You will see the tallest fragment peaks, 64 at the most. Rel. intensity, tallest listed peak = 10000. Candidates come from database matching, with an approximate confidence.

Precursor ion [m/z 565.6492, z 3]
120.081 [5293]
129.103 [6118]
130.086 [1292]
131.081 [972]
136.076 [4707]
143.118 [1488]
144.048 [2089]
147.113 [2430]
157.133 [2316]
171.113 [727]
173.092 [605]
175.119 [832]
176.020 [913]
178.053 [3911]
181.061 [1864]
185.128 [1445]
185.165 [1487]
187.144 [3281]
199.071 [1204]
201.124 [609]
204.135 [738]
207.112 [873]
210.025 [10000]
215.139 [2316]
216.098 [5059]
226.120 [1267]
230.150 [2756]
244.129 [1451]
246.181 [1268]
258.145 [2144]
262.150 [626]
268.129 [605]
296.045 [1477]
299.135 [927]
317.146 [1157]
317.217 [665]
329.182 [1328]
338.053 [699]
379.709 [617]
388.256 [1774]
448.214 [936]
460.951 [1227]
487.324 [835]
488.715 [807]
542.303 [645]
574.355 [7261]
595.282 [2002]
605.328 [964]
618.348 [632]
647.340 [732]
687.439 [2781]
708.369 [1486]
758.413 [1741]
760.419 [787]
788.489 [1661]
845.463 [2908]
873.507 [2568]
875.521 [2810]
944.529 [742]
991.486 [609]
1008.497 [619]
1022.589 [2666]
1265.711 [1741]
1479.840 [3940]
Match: SQTIDKFSTISVAAVK
Posterior probability: 99%
Not ruled out: none
Elemental formula: C75H127N19O25 | Theoretical neutral mass: 1693.9251 Da | Explained intensity: 44% | Backbone bonds with an ion: 13 of 15 | Precursor neutral mass: 1693.926 Da | Stretches of unproven order: S1-Q2, D5-K6
What each peak is:
imm F 120.08
y1-H2O 129.10
y1-NH3 130.09
y1 147.11
b2-NH3 199.07
b2 216.10
y2 246.18
int SVA 258.15
b3-H2O 299.14
b3 317.15
y3 317.22
int SVAA 329.18
y4 388.26
y5 487.32
y6 574.36
y7 687.44
y8 788.49
y9 875.52
b9 1008.50
y10 1022.59
y12 1265.71
y14 1479.84

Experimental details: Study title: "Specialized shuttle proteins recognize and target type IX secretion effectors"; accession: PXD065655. The sample was sourced from Flavobacterium johnsoniae. Recorded for this sample: strain: CJ1827 (streptomycin-resistant derivative of ATCC 17061); material: cell lysate; medium: Casitone Yeast Extract (CYE); extract: anti-GFP co-immunoprecipitation after DSSO cross-linking. Digestion was done with trypsin. MS/MS acquired on Q Exactive Plus. Fragment m/z values are singly charged equivalents where a charge could be assigned, and as recorded otherwise.